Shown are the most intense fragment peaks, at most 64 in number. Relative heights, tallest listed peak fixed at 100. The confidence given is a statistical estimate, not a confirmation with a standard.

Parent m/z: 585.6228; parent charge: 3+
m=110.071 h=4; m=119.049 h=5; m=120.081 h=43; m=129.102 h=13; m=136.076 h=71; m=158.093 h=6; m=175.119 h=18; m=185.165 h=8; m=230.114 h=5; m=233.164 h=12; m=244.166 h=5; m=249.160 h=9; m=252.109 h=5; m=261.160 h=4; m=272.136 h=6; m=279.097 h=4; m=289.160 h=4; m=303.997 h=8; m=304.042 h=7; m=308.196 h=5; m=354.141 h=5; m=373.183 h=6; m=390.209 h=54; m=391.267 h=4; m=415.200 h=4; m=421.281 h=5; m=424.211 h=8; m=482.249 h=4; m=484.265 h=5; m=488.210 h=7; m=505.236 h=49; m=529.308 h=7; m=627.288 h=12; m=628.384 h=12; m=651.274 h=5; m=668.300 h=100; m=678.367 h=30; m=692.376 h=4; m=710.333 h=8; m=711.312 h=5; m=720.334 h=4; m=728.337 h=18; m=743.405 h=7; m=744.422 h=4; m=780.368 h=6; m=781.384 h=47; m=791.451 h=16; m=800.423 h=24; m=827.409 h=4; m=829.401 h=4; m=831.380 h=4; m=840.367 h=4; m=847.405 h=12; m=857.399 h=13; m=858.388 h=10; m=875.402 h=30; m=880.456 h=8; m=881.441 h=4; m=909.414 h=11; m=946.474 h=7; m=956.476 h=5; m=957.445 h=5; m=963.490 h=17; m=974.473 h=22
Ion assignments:
m/z 175.12: y1
m/z 289.16: y2
m/z 390.21: y3
m/z 505.24: y4
m/z 668.30: y5
m/z 781.38: y6
m/z 880.46: y7
m/z 261.16: b2
m/z 627.29: b5
m/z 728.34: b6
m/z 875.40: b7
m/z 974.47: b8
m/z 158.09: y1-NH3
m/z 272.14: y2-NH3
m/z 373.18: y3-NH3
m/z 488.21: y4-NH3
m/z 651.27: y5-NH3
m/z 711.31: b6-NH3
m/z 857.40: b7-H2O
m/z 957.45: b8-NH3
m/z 233.16: a2
m/z 847.41: a7
m/z 946.47: a8
m/z 252.11: internal NH
m/z 279.10: internal YD
m/z 354.14: internal HDT
m/z 110.07: immonium H
m/z 120.08: immonium F
m/z 136.08: immonium Y
Likeliest peptide: FLNHDTFVIYDTNR (very high)
Formula: C80H115N21O24
Calculated monoisotopic mass: 1753.8424 Da
Precursor error: +2.4 ppm
Backbone bonds with an ion: 10 of 13
Order not fixed by the main ion series: F1-L2, N3-D5

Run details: The sample derives from Helicobacter cinaedi CCUG 18818 = ATCC BAA-847. The sample: strain: ATCC BAA-847. enzyme=trypsin. Spectra from Q Exactive HF.